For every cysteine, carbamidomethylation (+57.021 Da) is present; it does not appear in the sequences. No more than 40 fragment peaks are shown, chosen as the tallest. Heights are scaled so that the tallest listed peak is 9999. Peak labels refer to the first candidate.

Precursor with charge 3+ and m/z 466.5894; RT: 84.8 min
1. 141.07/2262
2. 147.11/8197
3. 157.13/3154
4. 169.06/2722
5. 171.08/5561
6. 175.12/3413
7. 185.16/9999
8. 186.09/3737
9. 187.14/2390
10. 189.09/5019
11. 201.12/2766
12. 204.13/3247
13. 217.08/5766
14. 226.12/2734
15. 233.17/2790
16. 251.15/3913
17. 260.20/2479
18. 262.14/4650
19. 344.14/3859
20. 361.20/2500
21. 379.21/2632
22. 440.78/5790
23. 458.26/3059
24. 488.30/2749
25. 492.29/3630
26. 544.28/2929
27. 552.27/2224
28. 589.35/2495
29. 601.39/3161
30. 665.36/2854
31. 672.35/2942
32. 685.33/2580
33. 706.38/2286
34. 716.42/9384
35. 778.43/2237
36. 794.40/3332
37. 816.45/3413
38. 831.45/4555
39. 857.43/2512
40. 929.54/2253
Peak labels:
* 147.11 = y1
* 204.13 = y2
* 552.27 = y5
* 665.36 = y6
* 778.43 = y7
* 458.26 = y8²⁺
* 186.09 = b2
* 169.06 = b2-NH3
Assignment: GQSPLHILGQYGK
Confidence in the match: very high
Elemental formula: C63H100N18O18
Monoisotopic mass: 1396.7463 Da
Cleavages seen: 7 of 12
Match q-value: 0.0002
Order not fixed by the main ion series: G1-Q2, S3-L5, G9-Y11

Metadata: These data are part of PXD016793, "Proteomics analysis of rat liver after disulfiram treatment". The sample originates from Rattus norvegicus. Protease: trypsin. The measurements used Q Exactive as the mass spectrometer and HCD for fragmentation.